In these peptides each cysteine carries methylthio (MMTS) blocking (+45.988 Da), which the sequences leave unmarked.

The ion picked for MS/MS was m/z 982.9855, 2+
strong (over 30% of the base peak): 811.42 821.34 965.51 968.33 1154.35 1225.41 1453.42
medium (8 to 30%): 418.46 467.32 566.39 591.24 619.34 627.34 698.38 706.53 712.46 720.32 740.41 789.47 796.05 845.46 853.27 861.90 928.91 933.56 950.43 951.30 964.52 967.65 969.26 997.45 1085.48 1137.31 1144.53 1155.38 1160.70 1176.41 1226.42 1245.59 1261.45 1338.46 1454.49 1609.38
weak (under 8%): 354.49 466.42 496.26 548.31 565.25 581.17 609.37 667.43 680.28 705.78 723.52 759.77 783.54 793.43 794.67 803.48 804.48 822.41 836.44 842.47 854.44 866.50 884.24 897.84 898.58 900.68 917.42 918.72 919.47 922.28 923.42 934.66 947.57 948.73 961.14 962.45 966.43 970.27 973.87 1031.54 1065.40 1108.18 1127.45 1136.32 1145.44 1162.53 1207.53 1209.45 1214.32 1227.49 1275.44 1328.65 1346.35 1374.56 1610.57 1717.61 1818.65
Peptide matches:
1. LEIGVDLAWFTENNDTK (confidence 0.99)
PTMs: none
Molecular formula: C88H133N21O30
Theoretical neutral mass: 1963.9527 Da
Matched intensity: 55%
Protein match: Voltage-dependent anion-selective channel (BEMITA_LOCUS10829, A0A9P0G139)
Protein positions: 209-225
Species: Bemisia tabaci
Stretches of unproven order: L1-E2, I3-V5, N13-D15
Peak annotations: 591.24 = y5; 609.37 = b6-H2O; 627.34 = b6; 712.46 = a7; 720.32 = y6; 740.41 = b7; 793.43 = b8-H2O; 811.42 = b8; 821.34 = y7; 822.41 = y7 13C; 861.90 = y15++; 950.43 = y8-H2O; 951.30 = y8-NH3; 968.33 = y8; 969.26 = y8 13C; 973.87 = precursor-H2O++; 997.45 = b9; 1136.32 = y9-H2O; 1137.31 = y9-NH3; 1144.53 = b10; 1145.44 = b10 13C; 1154.35 = y9; 1155.38 = y9 13C; 1207.53 = y10-H2O; 1225.41 = y10; 1226.42 = y10 13C; 1245.59 = b11; 1338.46 = y11; 1374.56 = b12; 1453.42 = y12; 1454.49 = y12 13C; 1717.61 = b15; 1818.65 = b16

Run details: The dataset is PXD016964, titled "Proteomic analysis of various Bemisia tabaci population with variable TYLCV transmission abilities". The biological source of the sample is Bemisia tabaci. Sample details: material: whole adult insects; medium: cotton seedlings. The peptides result from digestion with trypsin. Tandem mass spectra were obtained on LTQ Orbitrap Velos. Low-resolution MS/MS; allow 0.5 m/z on fragment masses.